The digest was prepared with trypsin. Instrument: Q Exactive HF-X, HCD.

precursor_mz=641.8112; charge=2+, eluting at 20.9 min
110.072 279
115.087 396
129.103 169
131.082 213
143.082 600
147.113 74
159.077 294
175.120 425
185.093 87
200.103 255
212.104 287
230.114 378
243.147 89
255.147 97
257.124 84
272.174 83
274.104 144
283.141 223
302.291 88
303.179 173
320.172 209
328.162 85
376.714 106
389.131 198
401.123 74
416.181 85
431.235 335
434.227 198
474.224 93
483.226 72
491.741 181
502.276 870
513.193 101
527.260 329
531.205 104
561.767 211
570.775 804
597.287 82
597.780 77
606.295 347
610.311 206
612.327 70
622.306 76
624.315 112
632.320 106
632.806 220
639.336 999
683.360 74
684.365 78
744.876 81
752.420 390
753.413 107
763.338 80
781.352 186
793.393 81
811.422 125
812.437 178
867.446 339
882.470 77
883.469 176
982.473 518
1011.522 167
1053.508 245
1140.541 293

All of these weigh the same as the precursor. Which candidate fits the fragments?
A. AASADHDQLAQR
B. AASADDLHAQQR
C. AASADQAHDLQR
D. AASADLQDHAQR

Result: B, AASADDLHAQQR. Number of matched b and y ions: 14 for A, 21 for B, 14 for C and 14 for D.

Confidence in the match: 0.99
Fragment assignments:
- 175.120: y1
- 303.179: y2
- 431.235: y3
- 502.276: y4
- 639.336: y5
- 752.420: y6
- 376.714: y6²⁺
- 867.446: y7
- 434.227: y7²⁺
- 982.473: y8
- 491.741: y8²⁺
- 1053.508: y9
- 527.260: y9²⁺
- 1140.541: y10
- 570.775: y10²⁺
- 606.295: y11²⁺
- 143.082: b2
- 230.114: b3
- 416.181: b5
- 531.205: b6
- 781.352: b8
- 622.306: y5-NH3
- 483.226: y8-NH3²⁺
- 561.767: y10-H2O²⁺
- 597.287: y11-H2O²⁺
- 597.780: y11-NH3²⁺
- 212.104: b3-H2O
- 283.141: b4-H2O
- 513.193: b6-H2O
- 763.338: b8-H2O
- 115.087: a2
- 632.806: precursor-H2O²⁺
- 131.082: AS-CO internal
- 159.077: AS internal
- 200.103: AQ internal
- 257.124: QQ internal
- 274.104: SAD internal
- 328.162: AQQ internal
- 389.131: SADD internal
- 110.072: immonium H